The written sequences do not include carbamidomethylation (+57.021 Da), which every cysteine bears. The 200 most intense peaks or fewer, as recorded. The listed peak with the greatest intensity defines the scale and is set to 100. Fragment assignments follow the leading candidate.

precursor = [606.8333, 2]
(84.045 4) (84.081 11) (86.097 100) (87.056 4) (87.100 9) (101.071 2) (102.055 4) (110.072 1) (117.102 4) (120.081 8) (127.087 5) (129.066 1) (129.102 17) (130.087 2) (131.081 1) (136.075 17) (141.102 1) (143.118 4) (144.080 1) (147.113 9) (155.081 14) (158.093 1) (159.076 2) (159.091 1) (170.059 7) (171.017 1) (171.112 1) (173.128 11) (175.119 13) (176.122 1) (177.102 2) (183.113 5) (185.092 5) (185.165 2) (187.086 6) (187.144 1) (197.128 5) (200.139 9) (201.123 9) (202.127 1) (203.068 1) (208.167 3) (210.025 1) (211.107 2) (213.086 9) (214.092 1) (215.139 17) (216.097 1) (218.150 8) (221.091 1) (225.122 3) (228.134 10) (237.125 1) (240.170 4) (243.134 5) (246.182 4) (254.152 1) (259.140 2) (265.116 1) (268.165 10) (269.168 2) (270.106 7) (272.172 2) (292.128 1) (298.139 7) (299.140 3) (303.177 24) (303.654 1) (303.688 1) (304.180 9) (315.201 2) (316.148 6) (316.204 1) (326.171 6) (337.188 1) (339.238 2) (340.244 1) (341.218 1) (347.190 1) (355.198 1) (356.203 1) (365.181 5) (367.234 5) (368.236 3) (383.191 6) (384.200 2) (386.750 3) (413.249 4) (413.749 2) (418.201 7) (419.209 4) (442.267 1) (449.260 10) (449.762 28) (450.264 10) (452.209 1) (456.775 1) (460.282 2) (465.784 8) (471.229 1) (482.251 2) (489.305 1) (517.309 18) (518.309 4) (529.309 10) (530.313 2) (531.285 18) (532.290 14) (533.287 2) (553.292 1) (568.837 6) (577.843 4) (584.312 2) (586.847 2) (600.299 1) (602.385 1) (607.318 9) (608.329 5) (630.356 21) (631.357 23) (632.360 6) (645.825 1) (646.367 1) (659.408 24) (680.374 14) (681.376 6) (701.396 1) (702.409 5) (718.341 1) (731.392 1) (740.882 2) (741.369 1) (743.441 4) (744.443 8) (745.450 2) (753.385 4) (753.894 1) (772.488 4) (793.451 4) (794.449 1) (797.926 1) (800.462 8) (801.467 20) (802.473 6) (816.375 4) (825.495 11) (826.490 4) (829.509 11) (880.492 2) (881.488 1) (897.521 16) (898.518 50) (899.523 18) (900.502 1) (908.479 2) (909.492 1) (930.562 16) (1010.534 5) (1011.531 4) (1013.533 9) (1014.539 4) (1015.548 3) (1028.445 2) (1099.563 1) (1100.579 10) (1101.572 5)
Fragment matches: 86.097 is immonium L/I, 303.177 is y3, 630.356 is y6, 531.285 is y5, 897.521 is y9, 175.119 is y1, 173.128 is a2, 268.165 is internal PGL, 449.260 is y9^2, 304.180 is y3+i, 201.123 is b2, 87.100 is immonium L/I+i, 800.462 is y8, 298.139 is b3-H2O, 270.106 is internal DPG, 418.201 is y4, 383.191 is internal DPGL, 316.148 is b3, 183.113 is b2-H2O, 367.234 is internal PGLV, 743.441 is y7, 269.168 is internal PGL+i, 880.492 is y9-NH3, 452.209 is b5-H2O, 1099.563 is y11, 881.488 is y9-NH3+i, 158.093 is y1-NH3, 176.122 is y1+i, 202.127 is b2+i
Match: LSDPGLVLDGAR
Probability correct: 50%
Not ruled out: ISDPGLVLDGAR (confidence 50%)
Observed mass: 1211.652 Da

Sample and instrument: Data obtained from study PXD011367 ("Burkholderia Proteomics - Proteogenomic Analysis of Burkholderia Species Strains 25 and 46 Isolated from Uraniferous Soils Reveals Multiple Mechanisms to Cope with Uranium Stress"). The sample under study is from Burkholderia sp. H5.7(2011). Experimental condition: strain: SRS-46; genome: SAMN08567954; material: cells; treatment: uranyl nitrate; dose: 1000 µM uranium; time: 1 day; medium: 4 M medium with 0.04% yeast extract. The sample was digested using trypsin. Instrument | Q Exactive.